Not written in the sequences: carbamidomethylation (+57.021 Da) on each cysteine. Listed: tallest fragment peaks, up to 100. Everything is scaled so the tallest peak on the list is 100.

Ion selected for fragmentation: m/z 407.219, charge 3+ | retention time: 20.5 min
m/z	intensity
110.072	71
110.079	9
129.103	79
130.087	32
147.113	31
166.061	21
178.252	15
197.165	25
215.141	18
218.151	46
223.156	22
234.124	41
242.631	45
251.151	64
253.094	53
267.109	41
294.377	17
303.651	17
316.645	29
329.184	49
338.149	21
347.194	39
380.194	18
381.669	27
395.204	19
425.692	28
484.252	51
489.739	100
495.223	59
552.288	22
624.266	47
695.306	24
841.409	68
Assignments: 147.113 = y1, 218.151 = y2, 347.194 = y3, 484.252 = y4, 242.631 = y4²⁺, 841.409 = y7, 489.739 = y8²⁺, 129.103 = y1-H2O, 130.087 = y1-NH3, 329.184 = y3-H2O, 303.651 = b5-NH3²⁺, 223.156 = internal LH-CO, 251.151 = internal LH, 253.094 = internal HD, 267.109 = internal HE, 338.149 = internal HEA, 380.194 = internal ELH, 495.223 = internal LHDE, 110.072 = Imm-H
Best hit: KLHDELHEAK (confidence 0.99)
Modified residues: none
Elemental formula: C53H86N16O17
Calculated mass: 1218.6357 Da
Matched intensity: 73%
Backbone bonds with an ion: 6 of 9
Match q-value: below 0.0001
Source protein: Paramyosin (unc-15, P10567)
Protein positions: 431-440
Organism: Caenorhabditis elegans
Order taken from the database: K1-L2, D4-L6

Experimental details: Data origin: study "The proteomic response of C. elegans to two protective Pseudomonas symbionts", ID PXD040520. Species: Caenorhabditis elegans. Recorded for this sample: material: whole body; genotype: wild type; treatment: Escherichia coli OP50 (control); time: 12 h post L4 (young adult); medium: peptone-free medium plates. Proteins were cut into peptides with trypsin. MS instrument: Orbitrap Fusion Lumos | fragmentation: HCD.